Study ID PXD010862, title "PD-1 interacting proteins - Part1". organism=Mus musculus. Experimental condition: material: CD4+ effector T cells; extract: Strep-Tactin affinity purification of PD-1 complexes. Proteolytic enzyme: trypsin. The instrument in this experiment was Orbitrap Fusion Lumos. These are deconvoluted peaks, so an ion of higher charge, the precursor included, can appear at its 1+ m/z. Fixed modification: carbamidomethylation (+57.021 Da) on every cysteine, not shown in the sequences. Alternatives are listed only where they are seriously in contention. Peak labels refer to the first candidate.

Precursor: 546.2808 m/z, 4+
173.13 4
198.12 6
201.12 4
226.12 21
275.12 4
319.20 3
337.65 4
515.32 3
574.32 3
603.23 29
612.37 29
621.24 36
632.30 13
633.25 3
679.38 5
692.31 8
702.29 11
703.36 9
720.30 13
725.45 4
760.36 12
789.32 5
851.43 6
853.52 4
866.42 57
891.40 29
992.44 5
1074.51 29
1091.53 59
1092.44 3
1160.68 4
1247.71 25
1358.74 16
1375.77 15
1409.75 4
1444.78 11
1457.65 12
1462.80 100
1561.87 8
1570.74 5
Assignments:
- y3 +TAK, 319.20
- y5 +PV, 515.32
- y6 +P, 612.37
- y7 +L, 725.45
- y8 +Q, 853.52
- y11 +GHL, 1160.68
- y12 +S, 1247.71
- y13 +Q, 1375.77
- y14 +S, 1462.80
- y15 +V, 1561.87
- b2 +HH, 275.12
- b6, 621.24
- b7 +V, 720.30
- b14, 1457.65
- b15 +L, 1570.74
- y2-17, 201.12
- y13-17, 1358.74
- y13-18^2+, 679.38
- y14-18, 1444.78
- b6-18, 603.23
- b7-18, 702.29
- b8-18, 789.32
- a7, 692.31
Possible sequences:
1. HHSDGSVSQSGHLQLPPVTAK (confidence 99%)
Elemental formula: C93H148N30O31
Calculated monoisotopic mass: 2181.0927 Da
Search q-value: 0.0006
Observed mass: 2181.094 Da